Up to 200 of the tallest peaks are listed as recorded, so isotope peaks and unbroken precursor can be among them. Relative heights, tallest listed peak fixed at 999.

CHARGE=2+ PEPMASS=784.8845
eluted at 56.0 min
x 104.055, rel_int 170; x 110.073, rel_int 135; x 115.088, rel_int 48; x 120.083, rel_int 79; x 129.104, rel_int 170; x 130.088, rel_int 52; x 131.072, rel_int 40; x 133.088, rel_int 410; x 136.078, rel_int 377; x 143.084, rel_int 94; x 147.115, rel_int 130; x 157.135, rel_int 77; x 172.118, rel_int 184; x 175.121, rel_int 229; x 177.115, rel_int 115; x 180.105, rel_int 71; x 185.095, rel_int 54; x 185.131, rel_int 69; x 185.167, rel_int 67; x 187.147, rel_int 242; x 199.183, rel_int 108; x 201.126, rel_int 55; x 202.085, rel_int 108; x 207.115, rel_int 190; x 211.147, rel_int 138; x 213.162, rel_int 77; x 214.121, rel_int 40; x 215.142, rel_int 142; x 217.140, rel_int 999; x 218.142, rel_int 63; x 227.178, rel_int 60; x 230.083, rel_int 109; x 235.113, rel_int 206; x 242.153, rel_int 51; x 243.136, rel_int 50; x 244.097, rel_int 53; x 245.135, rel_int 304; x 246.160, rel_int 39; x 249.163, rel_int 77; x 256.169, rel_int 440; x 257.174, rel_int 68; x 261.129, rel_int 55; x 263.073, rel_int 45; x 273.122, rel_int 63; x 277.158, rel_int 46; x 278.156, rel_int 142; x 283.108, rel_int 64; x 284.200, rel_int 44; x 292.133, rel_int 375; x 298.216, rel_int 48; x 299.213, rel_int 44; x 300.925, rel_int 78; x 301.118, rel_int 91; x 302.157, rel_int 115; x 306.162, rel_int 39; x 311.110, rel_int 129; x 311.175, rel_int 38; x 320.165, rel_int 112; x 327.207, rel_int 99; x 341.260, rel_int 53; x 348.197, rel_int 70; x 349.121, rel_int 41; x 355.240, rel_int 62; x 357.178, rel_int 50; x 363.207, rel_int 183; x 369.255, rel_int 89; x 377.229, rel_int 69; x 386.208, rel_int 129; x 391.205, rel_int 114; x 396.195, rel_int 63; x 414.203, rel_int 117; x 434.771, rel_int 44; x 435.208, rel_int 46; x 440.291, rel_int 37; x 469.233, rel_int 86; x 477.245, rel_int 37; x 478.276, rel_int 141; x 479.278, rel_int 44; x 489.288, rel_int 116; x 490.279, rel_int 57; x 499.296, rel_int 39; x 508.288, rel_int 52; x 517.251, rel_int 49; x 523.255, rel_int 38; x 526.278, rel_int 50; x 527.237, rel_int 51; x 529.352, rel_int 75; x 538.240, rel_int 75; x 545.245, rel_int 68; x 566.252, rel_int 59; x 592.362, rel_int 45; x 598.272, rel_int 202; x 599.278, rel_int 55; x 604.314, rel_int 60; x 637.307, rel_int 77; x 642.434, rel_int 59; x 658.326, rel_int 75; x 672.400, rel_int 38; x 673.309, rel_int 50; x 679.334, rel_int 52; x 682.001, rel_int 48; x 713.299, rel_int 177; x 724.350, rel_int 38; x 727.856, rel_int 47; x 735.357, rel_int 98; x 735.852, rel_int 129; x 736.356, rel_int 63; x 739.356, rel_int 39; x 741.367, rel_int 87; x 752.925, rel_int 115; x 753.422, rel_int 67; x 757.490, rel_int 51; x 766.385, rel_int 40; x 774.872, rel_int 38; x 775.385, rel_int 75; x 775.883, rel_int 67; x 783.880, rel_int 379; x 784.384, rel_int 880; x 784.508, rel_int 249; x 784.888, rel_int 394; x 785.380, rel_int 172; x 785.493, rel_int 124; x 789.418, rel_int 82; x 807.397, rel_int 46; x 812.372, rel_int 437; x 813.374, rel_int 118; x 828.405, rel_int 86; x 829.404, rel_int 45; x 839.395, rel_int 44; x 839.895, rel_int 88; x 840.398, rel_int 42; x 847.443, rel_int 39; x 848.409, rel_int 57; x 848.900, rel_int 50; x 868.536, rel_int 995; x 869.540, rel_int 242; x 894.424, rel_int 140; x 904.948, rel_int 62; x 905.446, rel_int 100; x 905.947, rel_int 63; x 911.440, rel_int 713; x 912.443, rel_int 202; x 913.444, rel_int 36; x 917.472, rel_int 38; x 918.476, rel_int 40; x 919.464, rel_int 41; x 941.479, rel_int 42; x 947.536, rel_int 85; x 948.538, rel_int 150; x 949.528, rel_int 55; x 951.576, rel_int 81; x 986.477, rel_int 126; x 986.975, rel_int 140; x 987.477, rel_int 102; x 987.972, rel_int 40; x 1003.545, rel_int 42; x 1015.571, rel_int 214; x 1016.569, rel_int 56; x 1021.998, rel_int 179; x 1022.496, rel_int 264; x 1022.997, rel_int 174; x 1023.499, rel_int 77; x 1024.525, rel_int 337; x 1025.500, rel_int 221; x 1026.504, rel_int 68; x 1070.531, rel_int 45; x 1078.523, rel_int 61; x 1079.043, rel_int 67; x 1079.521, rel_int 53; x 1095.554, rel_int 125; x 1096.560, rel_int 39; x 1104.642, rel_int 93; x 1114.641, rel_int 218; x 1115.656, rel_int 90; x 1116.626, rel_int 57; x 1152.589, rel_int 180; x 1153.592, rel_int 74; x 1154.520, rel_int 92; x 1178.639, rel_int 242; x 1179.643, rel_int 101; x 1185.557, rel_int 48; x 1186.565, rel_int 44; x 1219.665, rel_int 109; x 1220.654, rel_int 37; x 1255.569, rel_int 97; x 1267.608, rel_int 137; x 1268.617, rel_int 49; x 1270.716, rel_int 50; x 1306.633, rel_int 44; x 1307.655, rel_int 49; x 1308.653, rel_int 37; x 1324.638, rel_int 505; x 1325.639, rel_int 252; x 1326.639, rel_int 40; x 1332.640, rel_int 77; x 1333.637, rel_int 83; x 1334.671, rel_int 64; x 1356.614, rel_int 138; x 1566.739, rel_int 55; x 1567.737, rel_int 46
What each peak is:
175.12  y1
306.16  y2
469.23  y3
598.27  y4
713.30  y5
812.37  y6
911.44  y7
1024.53  y8
1095.55  y9
1152.59  y10
1267.61  y11
1324.64  y12
245.14  b2
302.16  b3
545.25  b6
658.33  b7
1306.63  y12-H2O
527.24  b6-H2O
217.14  a2
517.25  a6
784.89  parent 2+
242.15  int(GAI)
244.10  int(N(+0.98)GA)
284.20  int(AIV)
301.12  int(GN(+0.98)GA)
357.18  int(N(+0.98)GAI)
104.06  M immonium
136.08  Y immonium
218.14  a2 iso1
599.28  y4 iso1
813.37  y6 iso1
912.44  y7 iso1
913.44  y7 iso2
1096.56  y9 iso1
1153.59  y10 iso1
1268.62  y11 iso1
1325.64  y12 iso1
1326.64  y12 iso2
Call: MLGN(+0.98)GAIVVDEYMR (very high, 99%)
Molecular formula: C67H109N17O22S2; Calculated mass: 1567.7375 Da; Precursor mass error: +10.8 ppm; Intensity explained: 29%; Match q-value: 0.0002; Protein: FAD-dependent oxidoreductase (RAK27_07505, A0AAW9JV79)

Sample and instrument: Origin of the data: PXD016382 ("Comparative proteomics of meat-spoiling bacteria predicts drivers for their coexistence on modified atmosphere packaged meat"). Sample details: material: bacterial cells; medium: meat simulation medium; time: exponential growth phase. Protease used: trypsin. Setup: Q Exactive HF-X, HCD.